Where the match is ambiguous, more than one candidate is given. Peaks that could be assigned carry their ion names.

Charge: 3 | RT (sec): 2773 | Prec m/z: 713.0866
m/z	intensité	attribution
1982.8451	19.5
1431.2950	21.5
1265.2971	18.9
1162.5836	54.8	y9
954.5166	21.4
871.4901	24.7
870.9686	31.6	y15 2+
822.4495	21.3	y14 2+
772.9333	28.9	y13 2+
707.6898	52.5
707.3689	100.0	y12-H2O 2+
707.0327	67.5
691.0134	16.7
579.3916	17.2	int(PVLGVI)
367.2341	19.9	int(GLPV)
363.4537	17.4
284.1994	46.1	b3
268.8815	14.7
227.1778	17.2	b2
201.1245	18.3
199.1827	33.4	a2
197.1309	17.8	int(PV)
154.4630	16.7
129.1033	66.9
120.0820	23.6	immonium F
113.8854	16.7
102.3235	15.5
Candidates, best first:
* ILGLPVLGVIPDFKLEERE, probability 0.90
Modifications: none
Elemental formula: C100H165N23O28
Monoisotopic mass: 2136.2194 Da
Error: +8.7 ppm
Bonds covered: 6 of 18
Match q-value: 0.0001
Protein match: Capsular polysaccharide biosynthesis protein (DEACI_2067, A0A8S0X1I8)
Taxon: Acididesulfobacillus acetoxydans
Precursor neutral mass: 2136.238 Da

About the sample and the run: The sample analysed here came from Acididesulfobacillus acetoxydans. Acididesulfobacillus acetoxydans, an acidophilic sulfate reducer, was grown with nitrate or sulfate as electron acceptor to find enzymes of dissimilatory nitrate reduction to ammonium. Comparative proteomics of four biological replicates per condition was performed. The sample: strain: DSM 29876; material: cells; medium: anoxic basal medium with glycerol and yeast extract; time: mid-exponential phase; treatment: sulfate as electron acceptor (20 mM sulfate). The protease here was trypsin. Data were collected with HCD fragmentation on Orbitrap Exploris 480.